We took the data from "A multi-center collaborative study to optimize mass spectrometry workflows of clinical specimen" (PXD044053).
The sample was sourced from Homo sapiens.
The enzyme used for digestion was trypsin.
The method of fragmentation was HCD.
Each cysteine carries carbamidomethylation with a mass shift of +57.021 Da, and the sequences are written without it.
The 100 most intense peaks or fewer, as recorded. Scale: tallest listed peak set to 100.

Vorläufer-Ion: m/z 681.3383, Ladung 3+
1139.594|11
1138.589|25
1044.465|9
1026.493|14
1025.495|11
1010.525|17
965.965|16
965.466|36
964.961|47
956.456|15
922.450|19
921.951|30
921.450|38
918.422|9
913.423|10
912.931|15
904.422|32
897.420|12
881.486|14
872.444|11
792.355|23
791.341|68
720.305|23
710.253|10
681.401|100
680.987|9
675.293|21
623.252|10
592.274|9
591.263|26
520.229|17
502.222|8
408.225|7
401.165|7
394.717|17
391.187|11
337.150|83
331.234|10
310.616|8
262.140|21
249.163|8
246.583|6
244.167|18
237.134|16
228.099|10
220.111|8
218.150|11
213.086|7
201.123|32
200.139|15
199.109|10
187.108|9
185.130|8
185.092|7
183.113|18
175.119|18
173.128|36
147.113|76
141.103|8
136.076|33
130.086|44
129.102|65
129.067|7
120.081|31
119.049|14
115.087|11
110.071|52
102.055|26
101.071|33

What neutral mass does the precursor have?
2040.993 Da = 3 × (m/z − 1.00728).

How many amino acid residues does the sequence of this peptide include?
Number of residues: 18.

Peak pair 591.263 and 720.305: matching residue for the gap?
Gap of 129.042 observed, consistent with residue mass 129.043 for glutamate (E).

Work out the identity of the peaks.
147.113 = y1, 262.140 = y2, 391.187 = y3, 520.229 = y4, 591.263 = y5, 720.305 = y6, 791.341 = y7, 904.422 = y8, 921.450 = y16^2+, 964.961 = y17^2+, 201.123 = b2, 881.486 = b8, 1010.525 = b9, 1138.589 = b10, 129.102 = y1-H2O, 130.086 = y1-NH3, 502.222 = y4-H2O, 912.931 = y16-NH3^2+, 956.456 = y17-NH3^2+, 183.113 = b2-H2O, 173.128 = a2, 244.167 = a3, 185.130 = internal-IA, 401.165 = internal-AEAE, 101.071 = imm. Q, 102.055 = imm. E, 921.951 = y16^2+ isotope, 922.450 = y16^2+ 2nd isotope, 965.466 = y17^2+ isotope, 965.965 = y17^2+ 2nd isotope, 1139.594 = b10 isotope

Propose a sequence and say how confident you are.
LSAERPLNEQIAEAEEDK [0.99]

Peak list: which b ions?
b2, b8, b9 and b10.

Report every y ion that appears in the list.
y1, y2, y3, y4, y5, y6, y7, y8, y16 and y17.

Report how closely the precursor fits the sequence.
That is an error of -1.6 ppm, since the calculated m/z is 681.3394.

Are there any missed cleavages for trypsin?
None present.